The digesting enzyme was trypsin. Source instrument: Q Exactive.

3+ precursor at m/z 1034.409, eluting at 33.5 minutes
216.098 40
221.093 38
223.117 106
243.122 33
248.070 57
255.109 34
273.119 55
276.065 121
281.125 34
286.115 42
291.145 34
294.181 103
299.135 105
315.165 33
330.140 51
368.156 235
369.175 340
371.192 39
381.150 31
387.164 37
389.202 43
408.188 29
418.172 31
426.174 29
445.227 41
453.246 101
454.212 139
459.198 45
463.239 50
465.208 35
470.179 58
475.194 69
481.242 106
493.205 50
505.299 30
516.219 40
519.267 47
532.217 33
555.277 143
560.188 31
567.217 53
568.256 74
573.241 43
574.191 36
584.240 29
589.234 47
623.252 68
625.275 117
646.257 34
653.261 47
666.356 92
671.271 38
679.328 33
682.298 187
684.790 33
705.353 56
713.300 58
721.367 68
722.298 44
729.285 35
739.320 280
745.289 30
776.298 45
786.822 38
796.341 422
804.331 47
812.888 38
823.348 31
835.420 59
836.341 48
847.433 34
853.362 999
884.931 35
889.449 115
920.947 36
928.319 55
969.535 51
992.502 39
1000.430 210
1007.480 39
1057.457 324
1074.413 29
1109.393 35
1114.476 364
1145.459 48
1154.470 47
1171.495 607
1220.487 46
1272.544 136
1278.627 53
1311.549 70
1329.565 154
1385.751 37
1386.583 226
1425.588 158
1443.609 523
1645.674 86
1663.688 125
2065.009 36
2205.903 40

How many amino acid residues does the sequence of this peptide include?
Its length is 36 residues.

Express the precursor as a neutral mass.
3100.205 Da, obtained as 3 × (m/z − 1.00728).

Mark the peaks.
y2 294.181
y3 454.212
y4 568.256
y5 625.275
y6 682.298
y7 739.320
y8 796.341
y9 853.362
y10 1000.430
y11 1057.457
y12 1114.476
y13 1171.495
y14 1272.544
y15 1329.565
y16 1386.583
y17 1443.609
y19 1663.688
b2 276.065
b5 574.191
b12 1109.393
y9-NH3 836.341
y13-NH3 1154.470
y15-H2O 1311.549
y16-H2O²⁺ 684.790
y17-H2O 1425.588
y17-H2O²⁺ 713.300
y19-H2O 1645.674
y19-H2O²⁺ 823.348
b11-H2O 928.319
a2 248.070
internal GSA 216.098
internal YG 221.093
internal GGSA 273.119
internal PNS-H2O 281.125
internal GGGN 286.115
internal PNS 299.135

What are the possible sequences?
DC(+57.02)PNSGGGGGSYGGGSAGYGGGTGGGFGGGGGNC(+57.02)FK
Confidence: 99%

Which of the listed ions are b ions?
b2, b5 and b12.